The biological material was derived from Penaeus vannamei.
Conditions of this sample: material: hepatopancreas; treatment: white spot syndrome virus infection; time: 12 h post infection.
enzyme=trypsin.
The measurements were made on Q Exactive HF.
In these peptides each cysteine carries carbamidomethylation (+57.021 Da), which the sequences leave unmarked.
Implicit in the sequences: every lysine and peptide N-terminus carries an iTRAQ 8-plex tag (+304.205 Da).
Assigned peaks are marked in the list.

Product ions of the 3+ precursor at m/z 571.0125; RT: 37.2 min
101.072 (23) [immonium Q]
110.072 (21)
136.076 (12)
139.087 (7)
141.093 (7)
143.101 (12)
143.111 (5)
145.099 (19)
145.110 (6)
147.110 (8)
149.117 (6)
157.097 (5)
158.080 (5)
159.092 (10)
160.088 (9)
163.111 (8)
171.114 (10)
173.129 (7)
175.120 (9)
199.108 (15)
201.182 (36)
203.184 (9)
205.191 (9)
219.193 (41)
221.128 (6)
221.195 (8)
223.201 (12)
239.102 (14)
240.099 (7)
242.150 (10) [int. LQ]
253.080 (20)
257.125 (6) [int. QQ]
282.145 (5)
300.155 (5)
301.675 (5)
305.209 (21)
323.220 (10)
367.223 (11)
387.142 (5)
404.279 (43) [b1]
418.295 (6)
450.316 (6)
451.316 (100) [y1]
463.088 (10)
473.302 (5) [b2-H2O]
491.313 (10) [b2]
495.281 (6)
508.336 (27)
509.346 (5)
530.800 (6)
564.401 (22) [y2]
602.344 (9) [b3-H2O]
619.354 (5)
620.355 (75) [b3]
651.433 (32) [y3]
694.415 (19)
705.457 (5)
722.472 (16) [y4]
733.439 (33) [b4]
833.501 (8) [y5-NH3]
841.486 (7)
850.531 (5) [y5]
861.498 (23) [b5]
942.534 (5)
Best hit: VSELQQASLK [99%]
Mods: only the fixed ones
Precursor mass error: +1.1 ppm
Intensity explained: 45%